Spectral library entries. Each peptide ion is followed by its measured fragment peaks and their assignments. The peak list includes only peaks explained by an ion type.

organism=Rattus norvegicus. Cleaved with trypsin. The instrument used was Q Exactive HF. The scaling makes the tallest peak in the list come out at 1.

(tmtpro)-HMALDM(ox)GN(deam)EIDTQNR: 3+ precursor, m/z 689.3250
110.07 0.194 [immonium H]
175.12 0.123 [y_1]
221.64 0.163 [b_1^2]
263.07 0.049 [int(DM(ox))]
272.14 0.041 [y_2-17]
289.16 0.052 [y_2]
305.21 0.107 [cleaved tag]
414.28 0.112 [a_1]
417.22 0.045 [y_3]
442.27 0.780 [b_1]
501.24 0.043 [y_4-17]
518.27 0.464 [y_4]
545.32 0.112 [a_2]
573.31 0.649 [b_2]
616.27 0.037 [y_5-17]
616.36 0.117 [a_3]
633.30 0.454 [y_5]
644.35 1.000 [b_3]
729.44 0.073 [a_4]
746.38 0.387 [y_6]
757.44 0.230 [b_4]
857.41 0.115 [y_7-18]
872.46 0.746 [b_5]
875.42 0.500 [y_7]
955.50 0.072 [b_6-64]
973.43 0.036 [y_8-17]
990.44 0.195 [y_8]
1012.52 0.041 [b_7-64]
1019.50 0.078 [b_6]
1029.46 0.056 [y_9-18]
1047.47 0.515 [y_9]
1076.52 0.035 [b_7]
1127.55 0.151 [b_8-64]
1130.51 0.192 [y_10-64]
1191.55 0.118 [b_8]
1194.51 0.066 [y_10]
1245.54 0.226 [y_11-64]
1256.59 0.046 [b_9-64]
1309.53 0.062 [y_11]
1320.59 0.041 [b_9]
1358.62 0.075 [y_12-64]
1429.66 0.040 [y_13-64]
Posterior probability: 0.99

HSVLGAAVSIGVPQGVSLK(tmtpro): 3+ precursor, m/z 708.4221
110.07 0.250 [immonium H]
157.10 0.064 [int(GV)]
173.13 0.081 [int(SI-28)]
198.12 0.097 [int(PQ-28)]
201.12 0.055 [int(SI)]
225.10 0.090 [b_2]
226.12 0.345 [int(PQ)]
240.13 0.048 [int(AVS-18)]
258.15 0.067 [int(AVS)]
283.14 0.416 [int(PQG)]
305.21 0.094 [cleaved tag]
324.17 0.081 [b_3]
382.21 0.161 [int(GVPQ)]
437.25 0.090 [b_4]
451.32 0.767 [y_1]
469.24 0.040 [int(PQGVS)]
494.27 0.060 [b_5]
564.40 0.311 [y_2]
565.31 0.209 [b_6]
608.35 0.073 [a_7]
618.34 0.070 [b_7-18]
636.35 0.497 [b_7]
651.44 0.943 [y_3]
717.41 0.067 [b_8-18]
735.41 0.460 [b_8]
750.51 0.147 [y_4]
804.44 0.488 [b_9-18]
807.53 0.580 [y_5]
822.45 0.445 [b_9]
917.52 0.131 [b_10-18]
917.58 0.053 [y_6-18]
974.54 0.048 [b_11-18]
992.55 0.228 [b_11]
1015.61 0.083 [y_7-17]
1032.64 1.000 [y_7]
1063.63 0.098 [a_12]
1073.61 0.065 [b_12-18]
1091.62 0.369 [b_12]
1284.78 0.043 [y_10-17]
Posterior probability: 0.99

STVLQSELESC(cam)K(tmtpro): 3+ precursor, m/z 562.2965
161.09 0.099 [a_2]
171.08 0.158 [b_2-18]
185.16 0.057 [int(VL-28)]
189.09 0.186 [b_2]
198.09 0.053 [int(QS-18)]
199.07 0.074 [int(SE-18)]
201.12 0.028 [int(TV)]
213.16 0.053 [int(VL)]
215.14 0.062 [int(EL-28)]
216.10 0.066 [int(QS)]
217.08 0.138 [int(SE)]
220.08 0.038 [int(SC(cam)-28)]
225.12 0.056 [int(EL-18)]
242.15 0.129 [int(LQ)]
243.13 0.119 [int(EL)]
248.07 0.049 [int(SC(cam))]
270.14 0.426 [b_3-18]
288.16 0.161 [b_3]
305.21 0.135 [cleaved tag]
312.16 0.042 [int(SEL-18)]
327.13 0.055 [int(QSE-18)]
329.18 0.040 [int(LQS)]
330.17 0.091 [int(SEL)]
341.22 0.039 [int(VLQ)]
345.14 0.060 [int(QSE)]
383.23 0.027 [b_4-18]
401.24 0.092 [b_4]
451.32 1.000 [y_1]
458.22 0.048 [int(LQSE)]
459.21 0.032 [int(SELE)]
461.75 0.028 [y_5-18^2]
529.30 0.041 [b_5]
594.32 0.068 [y_2-17]
598.32 0.028 [b_6-18]
599.30 0.038 [b_6-17]
611.35 0.642 [y_2]
680.37 0.045 [y_3-18]
698.38 0.668 [y_3]
727.36 0.047 [b_7-18]
745.37 0.035 [b_7]
809.41 0.165 [y_4-18]
827.43 0.194 [y_4]
940.51 0.060 [y_5]
1156.58 0.044 [y_7]
Posterior probability: 0.99

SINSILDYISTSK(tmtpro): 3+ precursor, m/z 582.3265
136.08 0.604 [immonium Y]
161.09 0.103 [int(ST-28)]
171.08 0.055 [int(ST-18)]
173.13 1.000 [a_2]
184.07 0.063 [int(NS-18)]
189.09 0.076 [int(ST)]
201.12 0.252 [b_2]
202.08 0.110 [int(NS)]
229.12 0.065 [int(LD)]
251.10 0.075 [int(DY-28)]
279.10 0.057 [int(DY)]
297.16 0.121 [b_3-18]
305.21 0.127 [cleaved tag]
315.17 0.234 [b_3]
342.20 0.077 [int(ILD)]
384.19 0.170 [b_4-18]
392.18 0.117 [int(LDY)]
402.20 0.096 [b_4]
451.32 0.819 [y_1]
497.27 0.139 [b_5-18]
515.28 0.051 [b_5]
538.35 0.793 [y_2]
639.40 0.310 [y_3]
708.42 0.064 [y_4-18]
726.43 0.732 [y_4]
743.39 0.067 [b_7]
839.52 0.078 [y_5]
Posterior probability: 0.99

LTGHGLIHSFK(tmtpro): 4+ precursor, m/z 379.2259
110.07 1.000 [immonium H]
120.08 0.109 [immonium F]
159.08 0.024 [int(TG)]
167.09 0.051 [int(GH-28)]
187.14 0.023 [a_2]
195.09 0.113 [int(GH)]
225.10 0.033 [int(HS)]
251.15 0.028 [int(IH)]
252.11 0.029 [int(GHG)]
278.12 0.039 [int(TGH-18)]
296.14 0.062 [int(TGH)]
305.21 0.057 [cleaved tag]
353.16 0.043 [int(TGHG)]
365.19 0.033 [int(GHGL)]
421.26 0.096 [int(HGLI)]
448.23 0.025 [b_5-18]
451.32 0.345 [y_1]
551.33 0.040 [a_6]
561.31 0.049 [b_6-18]
579.33 0.137 [b_6]
598.39 0.255 [y_2]
667.41 0.035 [y_3-18]
685.42 0.368 [y_3]
804.47 0.110 [y_4-18]
822.48 0.166 [y_4]
917.55 0.018 [y_5-18]
935.56 0.019 [y_5]
1087.66 0.068 [y_7-18]
1105.67 0.091 [y_7]
1224.72 0.121 [y_8-18]
1242.73 0.100 [y_8]
1281.74 0.026 [y_9-18]
1299.75 0.039 [y_9]
1382.79 0.027 [y_10-18]
Posterior probability: 0.99